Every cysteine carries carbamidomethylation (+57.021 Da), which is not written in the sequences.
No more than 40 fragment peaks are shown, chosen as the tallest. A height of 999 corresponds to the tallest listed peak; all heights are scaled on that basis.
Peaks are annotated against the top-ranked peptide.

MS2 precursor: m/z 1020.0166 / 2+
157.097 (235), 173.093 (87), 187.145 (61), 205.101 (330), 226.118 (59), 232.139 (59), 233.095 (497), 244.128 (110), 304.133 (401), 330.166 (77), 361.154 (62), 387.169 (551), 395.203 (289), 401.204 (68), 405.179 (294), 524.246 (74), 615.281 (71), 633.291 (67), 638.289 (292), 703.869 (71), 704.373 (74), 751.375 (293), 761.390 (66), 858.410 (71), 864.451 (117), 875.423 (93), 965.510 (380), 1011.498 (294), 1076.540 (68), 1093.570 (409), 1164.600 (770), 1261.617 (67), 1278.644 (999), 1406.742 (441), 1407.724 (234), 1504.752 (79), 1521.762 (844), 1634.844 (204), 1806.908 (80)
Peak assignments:
y2 +GR: 232.139
y3 +Y: 395.203
y4 +E: 524.246
y5 +N: 638.289
y6 +L: 751.375
y7 +L: 864.451
y8 +T: 965.510
y9 +Q: 1093.570
y10 +A: 1164.600
y11 +N: 1278.644
y12 +K: 1406.742
y12++: 703.869
y13 +D: 1521.762
y14 +I: 1634.844
y16 +AT: 1806.908
b2 +TM: 233.095
b3 +A: 304.133
b4 +T: 405.179
b6 +ID: 633.291
b7 +K: 761.390
b8 +N: 875.423
y9-NH3: 1076.540
y11-NH3: 1261.617
y13-NH3: 1504.752
b4-H2O: 387.169
b6-H2O: 615.281
b8-NH3: 858.410
a2: 205.101
p-NH3++: 1011.498
internal AT: 173.093
internal DK: 244.128
internal TID: 330.166
internal ATID: 401.204
y12++ 13C: 704.373
What it could be:
* TMATIDKNAQTLLNEYGR - almost certain
PTMs: none
Precursor mass error: +1.6 ppm
Share of listed intensity explained: 93%
Protein: Pyruvate kinase (pyk, A0AAX1K3G1)
Protein positions: 355-372
Species: Streptococcus mutans
Measured neutral mass: 2038.019 Da
Stretches of unproven order: T1-M2, G17-R18

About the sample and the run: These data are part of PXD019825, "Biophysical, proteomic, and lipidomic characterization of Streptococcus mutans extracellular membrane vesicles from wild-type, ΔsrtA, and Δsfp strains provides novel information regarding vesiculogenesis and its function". The sample was taken from Streptococcus mutans serotype C. Conditions of this sample: material: cytoplasmic membrane; medium: Terleckyj defined medium; genotype: srtA deletion. Enzyme used for proteolysis: trypsin. MS used: Q Exactive HF.